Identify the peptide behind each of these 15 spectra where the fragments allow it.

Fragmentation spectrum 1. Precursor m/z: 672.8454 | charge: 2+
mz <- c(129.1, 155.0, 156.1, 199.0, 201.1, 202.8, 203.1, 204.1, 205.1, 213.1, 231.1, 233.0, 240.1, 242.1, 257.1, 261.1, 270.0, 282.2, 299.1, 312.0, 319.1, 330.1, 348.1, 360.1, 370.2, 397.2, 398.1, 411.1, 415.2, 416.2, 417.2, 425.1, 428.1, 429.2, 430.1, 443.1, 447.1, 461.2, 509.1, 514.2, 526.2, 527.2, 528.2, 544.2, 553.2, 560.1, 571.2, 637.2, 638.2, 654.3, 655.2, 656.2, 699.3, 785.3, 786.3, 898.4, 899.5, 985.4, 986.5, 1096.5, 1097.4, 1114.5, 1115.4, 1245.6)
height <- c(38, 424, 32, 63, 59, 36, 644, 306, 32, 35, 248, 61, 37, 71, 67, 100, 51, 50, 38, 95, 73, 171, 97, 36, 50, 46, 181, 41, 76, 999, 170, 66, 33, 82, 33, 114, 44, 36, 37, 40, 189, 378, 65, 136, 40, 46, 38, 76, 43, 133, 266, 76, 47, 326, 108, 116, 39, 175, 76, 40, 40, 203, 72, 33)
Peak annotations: 319.1 = y3+ +N(+0.98)GK, 416.2 = y4+ +P, 544.2 = y5+ +Q, 785.3 = y7+ +IQ, 898.4 = y8+ +L, 985.4 = y9+ +S, 1114.5 = y10+ +E, 1245.6 = y11+ +M, 231.1 = b2+ +VM, 360.1 = b3+ +E, 447.1 = b4+ +S, 560.1 = b5+ +L, 398.1 = y4-H2O+, 526.2 = y5-H2O+, 527.2 = y5-NH3+, 654.3 = y6-H2O+, 1096.5 = y10-H2O+, 1097.4 = y10-NH3+, 213.1 = b2-H2O+, 429.2 = b4-H2O+, 203.1 = a2+, 655.2 = y6-NH3+ or b6-H2O+, 417.2 = y4+ 13C, 528.2 = y5-NH3+ 13C, 786.3 = y7+ 13C, 899.5 = y8+ 13C, 986.5 = y9+ 13C, 1115.4 = y10+ 13C
Best candidate: VMESLIQQPN(+0.98)GK - very high
Modified residues: deamidation on N10
Mass error: +0.6 ppm
Protein match: Carboxysome assembly protein CcmM (Tery_3849, Q10XY3)
Species: Trichodesmium erythraeum

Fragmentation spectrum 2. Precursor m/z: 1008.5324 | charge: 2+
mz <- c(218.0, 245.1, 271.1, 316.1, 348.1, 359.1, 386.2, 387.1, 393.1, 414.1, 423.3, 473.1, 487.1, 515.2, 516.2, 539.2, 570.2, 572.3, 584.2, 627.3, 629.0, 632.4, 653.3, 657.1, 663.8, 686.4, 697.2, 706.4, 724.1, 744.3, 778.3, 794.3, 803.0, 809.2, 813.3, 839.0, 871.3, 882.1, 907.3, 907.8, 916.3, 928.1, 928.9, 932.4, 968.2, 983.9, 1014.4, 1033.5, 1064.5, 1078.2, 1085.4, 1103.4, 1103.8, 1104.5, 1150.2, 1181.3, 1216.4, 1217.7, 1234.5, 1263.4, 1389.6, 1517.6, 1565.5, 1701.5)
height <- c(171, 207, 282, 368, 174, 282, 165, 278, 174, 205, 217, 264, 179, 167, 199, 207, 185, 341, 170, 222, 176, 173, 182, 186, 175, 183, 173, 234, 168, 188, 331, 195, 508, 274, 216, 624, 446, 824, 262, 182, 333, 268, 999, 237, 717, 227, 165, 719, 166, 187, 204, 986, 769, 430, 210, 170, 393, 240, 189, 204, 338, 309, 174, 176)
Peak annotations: 778.3 = y6+, 907.3 = y7+ +E, 1103.4 = y9+ +PV, 1216.4 = y10+ +L, 245.1 = b2+ +LM, 316.1 = b3+ +A, 387.1 = b4+ +A, 1085.4 = y9-H2O+, 359.1 = a4+
Best candidate: LMAAIQGDLPVENLVNYR - moderate

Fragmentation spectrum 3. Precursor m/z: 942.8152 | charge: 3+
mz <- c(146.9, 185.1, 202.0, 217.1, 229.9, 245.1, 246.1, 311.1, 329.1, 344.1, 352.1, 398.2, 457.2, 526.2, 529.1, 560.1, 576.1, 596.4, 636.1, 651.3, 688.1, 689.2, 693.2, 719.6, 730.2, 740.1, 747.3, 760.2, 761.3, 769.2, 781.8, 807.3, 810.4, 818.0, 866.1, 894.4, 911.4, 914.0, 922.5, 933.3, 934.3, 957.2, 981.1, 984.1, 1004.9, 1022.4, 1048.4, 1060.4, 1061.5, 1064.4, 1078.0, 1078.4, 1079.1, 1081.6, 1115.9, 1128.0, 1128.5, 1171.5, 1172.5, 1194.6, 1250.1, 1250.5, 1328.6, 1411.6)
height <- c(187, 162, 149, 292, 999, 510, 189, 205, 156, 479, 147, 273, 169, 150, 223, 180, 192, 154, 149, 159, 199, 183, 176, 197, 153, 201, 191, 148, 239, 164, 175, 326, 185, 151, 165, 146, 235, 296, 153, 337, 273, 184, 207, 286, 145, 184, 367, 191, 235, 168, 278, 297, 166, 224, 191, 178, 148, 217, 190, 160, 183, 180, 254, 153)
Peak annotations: 146.9 = y1+ +K, 245.1 = y4++ +DLI, 747.3 = y6+ +QM, 1060.4 = y9+ +PDT, 914.0 = y16++, 1078.4 = y20++, 1128.0 = y21++ +V, 1250.1 = y23++ +PF, 229.9 = b2+ +NN(+0.98), 329.1 = b3+ +V, 693.2 = b13++, 311.1 = b3-H2O+, 981.1 = b19-H2O++, 202.0 = a2+, 398.2 = a4+
Best candidate: NN(+0.98)VPFVLAGSIRDDGPLPDTQMDLIK - very low or N(+0.98)NVPFVLAGSIRDDGPLPDTQMDLIK - very low

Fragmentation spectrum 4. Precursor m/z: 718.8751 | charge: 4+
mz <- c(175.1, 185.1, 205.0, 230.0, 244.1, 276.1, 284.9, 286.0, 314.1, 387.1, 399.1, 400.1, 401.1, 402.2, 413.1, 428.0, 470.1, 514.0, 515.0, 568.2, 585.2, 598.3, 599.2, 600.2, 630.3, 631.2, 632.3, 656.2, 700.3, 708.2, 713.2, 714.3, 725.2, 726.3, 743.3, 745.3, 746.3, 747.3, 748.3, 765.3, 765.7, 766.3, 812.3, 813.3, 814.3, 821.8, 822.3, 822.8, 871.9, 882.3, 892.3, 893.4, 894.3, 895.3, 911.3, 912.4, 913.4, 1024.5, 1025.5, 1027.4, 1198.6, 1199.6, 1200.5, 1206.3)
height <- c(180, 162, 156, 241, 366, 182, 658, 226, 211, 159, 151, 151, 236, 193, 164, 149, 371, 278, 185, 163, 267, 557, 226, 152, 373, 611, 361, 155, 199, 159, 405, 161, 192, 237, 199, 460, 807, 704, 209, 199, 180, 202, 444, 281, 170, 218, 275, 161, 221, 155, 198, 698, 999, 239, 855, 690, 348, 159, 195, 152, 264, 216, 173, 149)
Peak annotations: 244.1 = y2+ +PK, 470.1 = y4+ +PE, 598.3 = y5+ +K, 713.2 = y6+ +D, 812.3 = y7+ +V, 911.3 = y8+ +V, 1024.5 = y9+ +I, 1198.6 = y10+ +C(+71.04), 765.3 = y13++ +TTE, 822.3 = y14++ +L, 871.9 = y15++ +V, 630.3 = y16+++ +M(+15.99), 400.1 = b4+, 514.0 = b5+ +N, 585.2 = b6+ +A, 656.2 = b7+ +A, 743.3 = b8+ +S, 568.2 = b6-NH3+, 725.2 = b8-H2O+, 599.2 = y5+ 13C, 714.3 = y6+ 13C, 813.3 = y7+ 13C, 1199.6 = y10+ 13C
Best candidate: SALQNAASIAGM(+15.99)VLTTEC(+71.04)IVVDKPEPK - high
Modified residues: oxidation on M12 and propionamide on C18
Mass error: -0.3 ppm
Protein match: Chaperonin GroEL 2 (groEL2, Q10WQ4)
Species: Trichodesmium erythraeum

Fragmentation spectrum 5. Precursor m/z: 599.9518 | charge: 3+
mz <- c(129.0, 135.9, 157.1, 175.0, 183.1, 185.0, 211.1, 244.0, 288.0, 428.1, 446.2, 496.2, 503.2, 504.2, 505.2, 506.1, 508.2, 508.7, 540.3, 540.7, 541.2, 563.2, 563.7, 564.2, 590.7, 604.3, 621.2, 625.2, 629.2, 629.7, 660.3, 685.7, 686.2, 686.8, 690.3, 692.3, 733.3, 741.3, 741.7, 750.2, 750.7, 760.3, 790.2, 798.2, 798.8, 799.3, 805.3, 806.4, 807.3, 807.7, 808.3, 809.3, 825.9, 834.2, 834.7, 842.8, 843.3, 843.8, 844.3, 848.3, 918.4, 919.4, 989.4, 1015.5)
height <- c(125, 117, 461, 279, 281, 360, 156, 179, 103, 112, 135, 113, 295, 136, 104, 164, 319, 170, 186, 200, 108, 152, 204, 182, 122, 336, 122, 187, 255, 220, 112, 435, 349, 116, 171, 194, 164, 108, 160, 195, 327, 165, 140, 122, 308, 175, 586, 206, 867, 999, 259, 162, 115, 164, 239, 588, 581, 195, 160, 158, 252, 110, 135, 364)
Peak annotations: 175.0 = y1+ +R, 288.0 = y2+ +I, 446.2 = y4+ +SA, 503.2 = y5+ +G, 604.3 = y6+ +T, 733.3 = y7+ +E, 918.4 = y9+ +AN, 989.4 = y10+ +A, 563.7 = y11++ +D(+21.98), 629.2 = y12++ +M, 685.7 = y13++ +L, 750.7 = y14++ +E, 807.7 = y15++ +N, 842.8 = y16++ +A, 185.0 = b2+ +LA, 428.1 = b4+ +NE, 157.1 = a2+, 919.4 = y9+ 13C
Best candidate: LANELMDAANETGSAIR with a sodium ion in place of a proton (+21.982 Da) (unlocalised) - high
Protein match: Small ribosomal subunit protein uS7 (rpsG, Q118Z4)
Species: Trichodesmium erythraeum

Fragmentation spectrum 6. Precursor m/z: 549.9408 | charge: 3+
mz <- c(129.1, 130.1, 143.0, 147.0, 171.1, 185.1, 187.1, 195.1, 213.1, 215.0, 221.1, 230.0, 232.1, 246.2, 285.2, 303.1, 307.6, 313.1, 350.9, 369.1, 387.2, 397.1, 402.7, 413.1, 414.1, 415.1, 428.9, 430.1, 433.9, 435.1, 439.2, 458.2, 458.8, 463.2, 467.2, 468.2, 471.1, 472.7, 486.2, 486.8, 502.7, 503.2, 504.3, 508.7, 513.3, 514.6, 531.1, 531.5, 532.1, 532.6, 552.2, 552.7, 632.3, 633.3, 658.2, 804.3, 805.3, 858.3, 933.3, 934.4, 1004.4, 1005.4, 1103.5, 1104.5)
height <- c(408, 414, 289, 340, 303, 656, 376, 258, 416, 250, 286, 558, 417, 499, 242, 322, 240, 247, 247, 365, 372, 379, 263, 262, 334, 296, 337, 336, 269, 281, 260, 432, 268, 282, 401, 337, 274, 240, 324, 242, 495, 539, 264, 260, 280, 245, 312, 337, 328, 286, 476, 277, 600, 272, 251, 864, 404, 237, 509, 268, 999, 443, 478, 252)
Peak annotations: 147.0 = y1+ +K, 246.2 = y2+ +V, 503.2 = y4+ +KE, 632.3 = y5+ +E, 804.3 = y7+ +GN(+0.98), 402.7 = y7++, 933.3 = y8+ +E, 467.2 = y8++, 1004.4 = y9+ +A, 502.7 = y9++, 1103.5 = y10+ +V, 552.2 = y10++, 230.0 = b2+ +DN, 508.7 = b10++, 313.1 = b3-H2O+, 303.1 = a3+, 633.3 = y5+ 13C, 805.3 = y7+ 13C, 934.4 = y8+ 13C, 1005.4 = y9+ 13C, 1104.5 = y10+ 13C
Best candidate: DNTTIVAEGN(+0.98)EKEVK - high
Modified residues: deamidation on N10
Mass error: +0.4 ppm
Protein match: Chaperonin GroEL 2 (groEL2, Q10WQ4)
Species: Trichodesmium erythraeum

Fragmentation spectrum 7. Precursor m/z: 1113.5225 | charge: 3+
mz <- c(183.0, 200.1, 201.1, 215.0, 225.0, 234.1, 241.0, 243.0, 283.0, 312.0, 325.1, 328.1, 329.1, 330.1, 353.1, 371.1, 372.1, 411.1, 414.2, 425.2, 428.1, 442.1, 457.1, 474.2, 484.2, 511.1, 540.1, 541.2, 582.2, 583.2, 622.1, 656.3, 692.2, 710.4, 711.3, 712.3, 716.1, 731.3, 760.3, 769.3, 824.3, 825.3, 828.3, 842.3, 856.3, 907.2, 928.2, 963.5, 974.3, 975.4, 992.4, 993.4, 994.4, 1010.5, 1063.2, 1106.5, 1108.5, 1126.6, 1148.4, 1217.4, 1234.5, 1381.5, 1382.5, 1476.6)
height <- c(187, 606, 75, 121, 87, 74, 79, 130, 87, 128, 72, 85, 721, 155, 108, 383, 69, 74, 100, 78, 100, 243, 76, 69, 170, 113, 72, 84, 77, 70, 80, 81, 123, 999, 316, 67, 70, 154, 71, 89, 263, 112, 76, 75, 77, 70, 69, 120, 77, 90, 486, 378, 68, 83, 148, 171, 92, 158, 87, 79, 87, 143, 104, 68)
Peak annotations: 234.1 = y2+ +SK, 371.1 = y3+ +H, 484.2 = y4+ +I, 243.0 = y4++, 710.4 = y6+ +PE, 824.3 = y7+ +N, 992.4 = y9+ +PA, 1106.5 = y10+ +N, 1234.5 = y11+ +Q, 1381.5 = y12+ +F, 200.1 = b2+ +AQ, 329.1 = b3+ +E, 442.1 = b4+ +I, 541.2 = b5+ +V, 656.3 = b6+ +D, 769.3 = b7+ +L, 856.3 = b8+ +S, 353.1 = y3-H2O+, 692.2 = y6-H2O+, 975.4 = y9-NH3+, 183.0 = b2-NH3+, 312.0 = b3-NH3+, 425.2 = b4-NH3+, 842.3 = b15-H2O++, 414.2 = a4+, 372.1 = y3+ 13C, 711.3 = y6+ 13C, 825.3 = y7+ 13C, 993.4 = y9+ 13C, 1382.5 = y12+ 13C
Best candidate: AQEIVDLSSN(+0.98)GYYM(+15.99)LQQFQNPANPEIHSK - high or AQEIVDLSSNGYYM(+15.99)LQQ(+0.98)FQNPANPEIHSK - very low or AQEIVDLSSNGYYM(+15.99)LQ(+0.98)QFQNPANPEIHSK - very low
Modified residues: deamidation on N10 and oxidation on M14
Mass error: -3.1 ppm
Protein match: Cysteine synthase (Tery_1235, Q116I9)
Species: Trichodesmium erythraeum

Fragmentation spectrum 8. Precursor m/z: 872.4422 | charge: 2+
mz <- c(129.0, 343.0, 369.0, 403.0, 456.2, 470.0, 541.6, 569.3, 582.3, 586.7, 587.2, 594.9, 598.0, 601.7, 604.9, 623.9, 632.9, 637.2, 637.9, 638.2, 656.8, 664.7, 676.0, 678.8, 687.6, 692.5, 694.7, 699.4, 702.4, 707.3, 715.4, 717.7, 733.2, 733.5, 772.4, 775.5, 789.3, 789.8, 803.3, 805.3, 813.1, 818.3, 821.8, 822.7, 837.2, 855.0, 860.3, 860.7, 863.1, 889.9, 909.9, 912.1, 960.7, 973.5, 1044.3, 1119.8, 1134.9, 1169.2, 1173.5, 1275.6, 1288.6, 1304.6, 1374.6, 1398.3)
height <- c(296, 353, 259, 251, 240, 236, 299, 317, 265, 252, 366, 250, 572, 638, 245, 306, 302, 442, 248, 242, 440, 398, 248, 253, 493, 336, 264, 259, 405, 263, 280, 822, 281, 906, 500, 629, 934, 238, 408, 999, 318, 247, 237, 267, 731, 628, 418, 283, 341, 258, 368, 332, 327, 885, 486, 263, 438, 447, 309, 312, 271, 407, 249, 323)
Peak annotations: 803.3 = y8+, 860.3 = y9+ +G, 973.5 = y10+ +L, 1044.3 = y11+ +A, 1173.5 = y12+ +E, 587.2 = y12++, 1288.6 = y13+ +D, 343.0 = b4+, 456.2 = b5+ +I, 129.0 = y1-H2O+, 863.1 = p-H2O++
Best candidate: AAEAIDEALGGN(+0.98)GDALKK - low

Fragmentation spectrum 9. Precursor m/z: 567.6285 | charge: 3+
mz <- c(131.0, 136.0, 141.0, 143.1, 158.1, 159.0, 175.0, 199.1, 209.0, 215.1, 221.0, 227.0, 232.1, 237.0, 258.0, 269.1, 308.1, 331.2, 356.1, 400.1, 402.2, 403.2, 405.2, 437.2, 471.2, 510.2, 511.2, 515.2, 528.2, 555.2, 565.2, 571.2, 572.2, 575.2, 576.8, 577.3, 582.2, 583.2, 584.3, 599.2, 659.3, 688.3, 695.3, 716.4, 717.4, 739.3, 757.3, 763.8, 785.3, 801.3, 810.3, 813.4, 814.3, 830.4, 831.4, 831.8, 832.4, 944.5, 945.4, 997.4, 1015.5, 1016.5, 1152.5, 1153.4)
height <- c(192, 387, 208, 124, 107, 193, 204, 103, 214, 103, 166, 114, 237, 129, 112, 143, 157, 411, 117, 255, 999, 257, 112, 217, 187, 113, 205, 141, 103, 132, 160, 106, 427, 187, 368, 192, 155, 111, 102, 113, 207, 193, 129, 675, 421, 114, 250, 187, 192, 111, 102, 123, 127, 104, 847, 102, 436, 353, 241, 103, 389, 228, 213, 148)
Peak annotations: 175.0 = y1+ +R, 232.1 = y2+ +G, 331.2 = y3+ +V, 402.2 = y4+ +A, 515.2 = y5+ +L, 572.2 = y6+ +G, 659.3 = y7+ +S, 716.4 = y8+ +G, 831.4 = y9+ +N(+0.98), 944.5 = y10+ +L, 1015.5 = y11+ +A, 1152.5 = y12+ +H, 576.8 = y12++, 159.0 = b2+ +GT, 757.3 = b7+, 565.2 = b11++, 763.8 = b16++, 555.2 = y6-NH3+, 997.4 = y11-H2O+, 141.0 = b2-H2O+, 269.1 = b3-H2O+, 739.3 = b7-H2O+, 131.0 = a2+, 813.4 = y9-H2O+ or y16-H2O++, 136.0 = immonium Y, 403.2 = y4+ 13C, 945.4 = y10+ 13C, 1016.5 = y11+ 13C, 1153.4 = y12+ 13C
Best candidate: GTQYVHALN(+0.98)GSGLAVGR - very high
Modified residues: deamidation on N9
Mass error: -0.3 ppm
Protein match: Serine--tRNA ligase (serS, Q10YR2)
Species: Trichodesmium erythraeum

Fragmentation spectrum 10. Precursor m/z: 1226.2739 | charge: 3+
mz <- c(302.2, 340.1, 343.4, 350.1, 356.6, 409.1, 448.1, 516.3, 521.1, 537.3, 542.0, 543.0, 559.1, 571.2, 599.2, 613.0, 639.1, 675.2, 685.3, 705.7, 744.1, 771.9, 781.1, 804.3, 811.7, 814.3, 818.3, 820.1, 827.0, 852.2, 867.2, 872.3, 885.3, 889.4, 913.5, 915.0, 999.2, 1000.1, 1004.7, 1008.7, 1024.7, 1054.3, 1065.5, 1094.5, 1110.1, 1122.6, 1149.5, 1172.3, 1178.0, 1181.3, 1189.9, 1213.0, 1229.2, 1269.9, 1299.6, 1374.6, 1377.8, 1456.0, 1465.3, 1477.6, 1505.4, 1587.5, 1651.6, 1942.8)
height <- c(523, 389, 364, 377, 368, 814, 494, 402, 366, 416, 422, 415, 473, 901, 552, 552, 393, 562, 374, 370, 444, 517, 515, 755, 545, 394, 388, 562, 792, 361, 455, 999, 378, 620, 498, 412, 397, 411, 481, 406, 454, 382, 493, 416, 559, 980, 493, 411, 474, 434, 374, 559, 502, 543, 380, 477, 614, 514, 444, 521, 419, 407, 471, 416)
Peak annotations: no assignments
Best candidate: no peptide assigned

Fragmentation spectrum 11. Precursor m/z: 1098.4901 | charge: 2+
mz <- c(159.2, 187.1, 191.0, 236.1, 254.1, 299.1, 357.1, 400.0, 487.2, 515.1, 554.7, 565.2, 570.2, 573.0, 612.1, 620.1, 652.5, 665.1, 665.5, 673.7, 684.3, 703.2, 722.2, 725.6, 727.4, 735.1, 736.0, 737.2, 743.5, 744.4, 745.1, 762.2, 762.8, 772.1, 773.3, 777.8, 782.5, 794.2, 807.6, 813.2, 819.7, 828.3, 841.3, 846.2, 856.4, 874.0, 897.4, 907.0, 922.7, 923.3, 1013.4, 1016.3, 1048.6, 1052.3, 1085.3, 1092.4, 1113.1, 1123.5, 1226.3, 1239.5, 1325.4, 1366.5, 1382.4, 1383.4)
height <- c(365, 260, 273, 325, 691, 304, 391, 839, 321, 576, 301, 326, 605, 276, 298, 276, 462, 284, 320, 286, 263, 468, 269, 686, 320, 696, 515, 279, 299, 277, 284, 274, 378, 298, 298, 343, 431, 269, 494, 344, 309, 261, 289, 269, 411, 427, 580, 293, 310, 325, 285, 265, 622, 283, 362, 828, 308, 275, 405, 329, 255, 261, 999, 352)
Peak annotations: 400.0 = y3+ +HED, 515.1 = y4+ +D, 735.1 = y6+ +GY, 1052.3 = y9+ +STE, 620.1 = y10++ +W, 1325.4 = y11+ +S, 1382.4 = y12+ +G, 846.2 = y7-H2O+, 254.1 = b3-H2O+, 187.1 = a2+, 159.2 = immonium W, 1383.4 = y12+ 13C
Best candidate: ITGLGGTTIGSWSTEGYDHED - high
Modified residues: none
Mass error: +0.1 ppm
Protein match: Flavodoxin (fld, O52659)
Species: Trichodesmium erythraeum
Cleavage: one end was not made by the enzyme

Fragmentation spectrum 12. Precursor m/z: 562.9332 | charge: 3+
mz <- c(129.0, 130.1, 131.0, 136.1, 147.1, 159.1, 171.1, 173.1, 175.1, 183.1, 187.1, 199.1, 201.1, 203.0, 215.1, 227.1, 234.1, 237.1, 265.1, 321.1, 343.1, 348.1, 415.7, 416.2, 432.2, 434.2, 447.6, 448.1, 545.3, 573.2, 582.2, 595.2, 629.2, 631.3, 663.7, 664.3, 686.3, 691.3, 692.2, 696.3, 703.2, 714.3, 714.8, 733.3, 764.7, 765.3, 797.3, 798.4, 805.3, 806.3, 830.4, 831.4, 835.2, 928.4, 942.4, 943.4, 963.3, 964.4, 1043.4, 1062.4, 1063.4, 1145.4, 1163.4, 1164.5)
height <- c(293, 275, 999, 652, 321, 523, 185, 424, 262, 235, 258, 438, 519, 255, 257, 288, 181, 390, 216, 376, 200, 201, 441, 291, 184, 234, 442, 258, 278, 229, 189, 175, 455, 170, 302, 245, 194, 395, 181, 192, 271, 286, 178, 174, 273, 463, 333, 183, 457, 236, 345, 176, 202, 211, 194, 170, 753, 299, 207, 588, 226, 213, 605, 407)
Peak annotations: 147.1 = y1+ +K, 234.1 = y2+ +S, 321.1 = y3+ +S, 434.2 = y4+ +L, 963.3 = y8+, 1062.4 = y9+ +V, 1163.4 = y10+ +T, 582.2 = y10++, 663.7 = y11++ +Y, 714.3 = y12++ +T, 765.3 = y13++ +T, 159.1 = b2+ +SA, 129.0 = y1-H2O+, 416.2 = y4-H2O+, 545.3 = y5-NH3+, 343.1 = b4-H2O+, 131.0 = a2+, 136.1 = immonium Y, 964.4 = y8+ 13C, 1063.4 = y9+ 13C, 1164.5 = y10+ 13C
Best candidate: SATTYTVSYEQLSSK, carrying a sodium ion in place of a proton (+21.982 Da) at an undetermined site - high
Protein match: Phycobilisome linker polypeptide (Tery_4105, Q10XB1)
Species: Trichodesmium erythraeum

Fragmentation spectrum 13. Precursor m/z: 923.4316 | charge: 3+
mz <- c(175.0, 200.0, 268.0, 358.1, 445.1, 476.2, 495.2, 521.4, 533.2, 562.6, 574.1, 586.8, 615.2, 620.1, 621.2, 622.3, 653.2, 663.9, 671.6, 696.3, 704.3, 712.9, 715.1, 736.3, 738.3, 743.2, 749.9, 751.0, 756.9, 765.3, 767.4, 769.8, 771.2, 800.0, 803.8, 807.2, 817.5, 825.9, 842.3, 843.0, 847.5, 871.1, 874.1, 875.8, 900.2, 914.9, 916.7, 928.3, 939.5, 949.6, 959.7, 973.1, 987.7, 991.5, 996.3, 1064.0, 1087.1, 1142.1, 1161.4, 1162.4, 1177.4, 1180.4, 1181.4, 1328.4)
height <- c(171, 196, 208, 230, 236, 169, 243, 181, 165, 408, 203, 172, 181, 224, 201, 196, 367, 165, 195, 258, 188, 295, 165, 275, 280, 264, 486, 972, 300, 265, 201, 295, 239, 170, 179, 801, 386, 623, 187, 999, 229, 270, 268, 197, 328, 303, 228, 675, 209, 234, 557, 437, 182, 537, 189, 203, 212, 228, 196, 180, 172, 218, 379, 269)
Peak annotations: 175.0 = y1+ +R, 736.3 = y6+, 1181.4 = y11+, 1328.4 = y12+ +F, 843.0 = y15++ +DKI, 900.2 = y16++ +N, 928.3 = y17++ +G, 847.5 = y24+++, 445.1 = b5+, 959.7 = b20++, 562.6 = y10++ or y15+++
Best candidate: GGNDTLNSGPGNDKIFGQ(+0.98)SGDDYLIGR - low or GGNDTLN(+0.98)SGPGNDKIFGQSGDDYLIGR - very low or GGNDTLNSGPGN(+0.98)DKIFGQSGDDYLIGR - very low

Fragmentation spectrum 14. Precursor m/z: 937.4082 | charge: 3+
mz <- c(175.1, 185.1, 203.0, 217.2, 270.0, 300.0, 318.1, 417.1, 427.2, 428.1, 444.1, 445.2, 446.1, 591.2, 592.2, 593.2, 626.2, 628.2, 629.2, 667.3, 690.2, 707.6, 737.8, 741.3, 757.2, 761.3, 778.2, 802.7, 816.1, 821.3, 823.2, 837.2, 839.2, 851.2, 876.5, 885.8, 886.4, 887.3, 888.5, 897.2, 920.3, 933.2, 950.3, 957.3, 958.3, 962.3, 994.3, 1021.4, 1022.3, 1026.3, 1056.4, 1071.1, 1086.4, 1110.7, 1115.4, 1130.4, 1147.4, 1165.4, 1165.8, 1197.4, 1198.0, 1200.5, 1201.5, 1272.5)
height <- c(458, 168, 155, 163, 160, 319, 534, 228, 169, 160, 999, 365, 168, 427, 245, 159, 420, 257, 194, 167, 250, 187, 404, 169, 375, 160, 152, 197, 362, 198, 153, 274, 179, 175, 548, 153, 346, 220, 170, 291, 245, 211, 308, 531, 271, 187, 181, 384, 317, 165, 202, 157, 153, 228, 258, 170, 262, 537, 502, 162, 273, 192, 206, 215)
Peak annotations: 175.1 = y1+ +R, 444.1 = y4+ +PGD, 591.2 = y5+ +M(+15.99), 690.2 = y6+ +V, 821.3 = y7+ +M, 950.3 = y8+ +E, 1021.4 = y9+ +A, 962.3 = y18++, 1026.3 = y19++ +E, 1147.4 = y22++ +GAI, 1198.0 = y23++ +T, 203.0 = b2+ +TT, 318.1 = b3+ +D, 417.1 = b4+ +V, 1110.7 = b22++, 185.1 = b2-H2O+, 300.0 = b3-H2O+, 628.2 = b7-H2O+, 741.3 = b8-H2O+, 886.4 = b18-H2O++, 445.2 = y4+ 13C, 1022.3 = y9+ 13C
Best candidate: TTDVTGAIESFTADDGSVAEMVM(+15.99)PGDR + a sodium ion in place of a proton (+21.982 Da) (site open) - high
Protein match: Elongation factor Tu (tuf, Q118Z2)
Species: Trichodesmium erythraeum

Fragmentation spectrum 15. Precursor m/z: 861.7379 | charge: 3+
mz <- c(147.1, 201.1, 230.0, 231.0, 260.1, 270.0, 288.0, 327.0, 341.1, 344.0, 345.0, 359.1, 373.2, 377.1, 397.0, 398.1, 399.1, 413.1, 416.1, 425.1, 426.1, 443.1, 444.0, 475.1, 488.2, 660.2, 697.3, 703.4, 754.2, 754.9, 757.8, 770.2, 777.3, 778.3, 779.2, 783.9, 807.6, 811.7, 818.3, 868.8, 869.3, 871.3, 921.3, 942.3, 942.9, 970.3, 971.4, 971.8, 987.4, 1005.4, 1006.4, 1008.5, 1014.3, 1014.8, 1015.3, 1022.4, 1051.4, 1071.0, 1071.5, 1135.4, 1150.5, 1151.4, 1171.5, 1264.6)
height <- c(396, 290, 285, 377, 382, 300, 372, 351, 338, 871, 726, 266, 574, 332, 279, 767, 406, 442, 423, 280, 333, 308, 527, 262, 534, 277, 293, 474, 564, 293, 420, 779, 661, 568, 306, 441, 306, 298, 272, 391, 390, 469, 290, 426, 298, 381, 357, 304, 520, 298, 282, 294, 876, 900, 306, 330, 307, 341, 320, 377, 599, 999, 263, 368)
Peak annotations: 147.1 = y1+ +K, 260.1 = y2+ +L, 373.2 = y3+ +L, 488.2 = y4+ +D, 660.2 = y6+ +GD, 987.4 = y9+ +GNR, 1150.5 = y10+ +Y, 697.3 = y12++ +EL, 754.2 = y13++ +D, 811.7 = y14++ +N(+0.98), 868.8 = y16++ +GG, 942.3 = y17++ +F, 1014.8 = y19++ +SG, 1071.0 = y20++ +I, 344.0 = b4+, 443.1 = b5+ +V, 1005.4 = y19-H2O++, 425.1 = b5-H2O+, 201.1 = a3+
Best candidate: GGNDVISGFGGN(+0.98)DELYGNRGDDLLK - low or GGNDVISGFGGNDELYGN(+0.98)RGDDLLK - very low

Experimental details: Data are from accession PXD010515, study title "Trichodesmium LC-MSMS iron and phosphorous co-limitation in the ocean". Taxon: Trichodesmium erythraeum IMS101. Sample conditions: strain: IMS101. Digestion was done with trypsin. Instrument: Orbitrap Fusion. The fragment scans are low resolution (about ±0.5 m/z).